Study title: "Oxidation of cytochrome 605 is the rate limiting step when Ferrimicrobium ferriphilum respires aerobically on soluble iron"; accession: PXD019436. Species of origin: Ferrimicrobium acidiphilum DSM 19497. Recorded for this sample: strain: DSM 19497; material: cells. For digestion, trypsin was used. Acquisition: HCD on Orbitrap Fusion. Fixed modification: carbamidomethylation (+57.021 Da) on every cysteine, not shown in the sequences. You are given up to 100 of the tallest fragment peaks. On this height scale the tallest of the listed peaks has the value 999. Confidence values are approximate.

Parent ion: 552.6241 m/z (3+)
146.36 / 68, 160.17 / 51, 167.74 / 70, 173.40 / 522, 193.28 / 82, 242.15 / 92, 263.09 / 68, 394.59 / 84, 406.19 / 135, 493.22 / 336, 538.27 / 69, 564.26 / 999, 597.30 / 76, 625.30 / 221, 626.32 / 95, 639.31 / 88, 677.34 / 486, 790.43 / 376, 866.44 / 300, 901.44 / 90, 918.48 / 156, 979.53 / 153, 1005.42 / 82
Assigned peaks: {"406.19": "y3", "493.22": "y4", "564.26": "y5", "677.34": "y6", "790.43": "y7", "918.48": "y8", "625.30": "b6", "866.44": "b8", "979.53": "b9", "242.15": "int LQ"}
Potential peptides:
1. VGYAYALQLIASCAR, probability 0.99
Mass error: +0.2 ppm
Matched intensity: 69%
Cleavages seen: 7 of 14
Protein: 2,3-dehydroadipyl-CoA hydratase (paaF1, A0A0D8FZ04)
Taxon: Ferrimicrobium acidiphilum
Measured neutral mass: 1654.850 Da
Residues the ladder does not order: V1-A6, C13-R15